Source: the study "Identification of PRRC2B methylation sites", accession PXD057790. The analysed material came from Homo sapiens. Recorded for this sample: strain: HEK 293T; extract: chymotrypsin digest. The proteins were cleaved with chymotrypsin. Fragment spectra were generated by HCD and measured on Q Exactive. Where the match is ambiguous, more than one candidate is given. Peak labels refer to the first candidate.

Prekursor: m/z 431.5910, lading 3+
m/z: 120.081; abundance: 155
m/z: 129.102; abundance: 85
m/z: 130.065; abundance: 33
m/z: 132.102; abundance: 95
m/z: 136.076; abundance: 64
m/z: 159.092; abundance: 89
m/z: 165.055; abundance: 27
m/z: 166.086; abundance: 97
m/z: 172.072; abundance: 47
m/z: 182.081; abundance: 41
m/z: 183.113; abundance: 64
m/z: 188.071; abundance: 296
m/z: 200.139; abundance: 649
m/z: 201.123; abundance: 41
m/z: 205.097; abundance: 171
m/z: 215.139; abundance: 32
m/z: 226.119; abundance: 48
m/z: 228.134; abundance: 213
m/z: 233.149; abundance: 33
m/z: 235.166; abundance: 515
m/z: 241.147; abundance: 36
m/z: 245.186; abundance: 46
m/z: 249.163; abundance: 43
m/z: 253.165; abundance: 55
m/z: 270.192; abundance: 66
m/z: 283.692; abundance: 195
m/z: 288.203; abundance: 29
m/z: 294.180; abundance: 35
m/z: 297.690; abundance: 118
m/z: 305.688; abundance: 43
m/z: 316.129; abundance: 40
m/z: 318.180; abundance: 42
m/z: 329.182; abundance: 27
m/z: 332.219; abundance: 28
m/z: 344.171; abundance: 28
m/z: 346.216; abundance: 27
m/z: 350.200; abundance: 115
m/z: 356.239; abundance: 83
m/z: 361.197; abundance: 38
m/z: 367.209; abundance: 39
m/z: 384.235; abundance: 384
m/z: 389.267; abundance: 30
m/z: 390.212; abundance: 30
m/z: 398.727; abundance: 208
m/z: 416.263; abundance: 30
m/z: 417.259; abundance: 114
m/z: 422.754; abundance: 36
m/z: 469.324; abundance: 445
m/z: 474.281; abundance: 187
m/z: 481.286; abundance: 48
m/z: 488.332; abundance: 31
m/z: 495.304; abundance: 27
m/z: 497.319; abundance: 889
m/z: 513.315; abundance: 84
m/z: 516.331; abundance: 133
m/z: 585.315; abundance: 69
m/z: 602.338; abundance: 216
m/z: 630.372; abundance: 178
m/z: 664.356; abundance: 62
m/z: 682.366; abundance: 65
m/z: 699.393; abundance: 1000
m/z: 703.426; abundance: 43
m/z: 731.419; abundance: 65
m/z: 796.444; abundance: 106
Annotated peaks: 159.092 = immonium W; 200.139 = int NI-28; 205.097 = y1; 226.119 = int PQ; 228.134 = int NI; 249.163 = b4^2; 253.165 = b2-17; 270.192 = b2; 297.690 = b5^2; 344.171 = y2-17; 346.216 = b6^2; 350.200 = y5^2; 356.239 = a3; 361.197 = y2; 367.209 = b3-17; 384.235 = b3; 390.212 = y6-17^2; 398.727 = y6^2; 469.324 = a4; 474.281 = y3; 481.286 = int RNIP; 495.304 = int PQLR; 497.319 = b4; 585.315 = y4-17; 602.338 = y4; 682.366 = y5-17; 699.393 = y5; 796.444 = y6
Assignment: IRNIPPQLRW [confident, 99%]
Elemental formula: C60H97N19O13
Theoretical neutral mass: 1291.7513 Da
Error: -0.1 ppm
Intensity explained: 65%
Bonds covered: 8 of 9
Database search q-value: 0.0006
Protein match: Insulin-like growth factor 2 mRNA-binding protein 1 (IGF2BP1, Q9NZI8)
Location: 85-94
Protein's organism: Homo sapiens
Measured neutral mass: 1291.751 Da
Specificity: one end was not made by the enzyme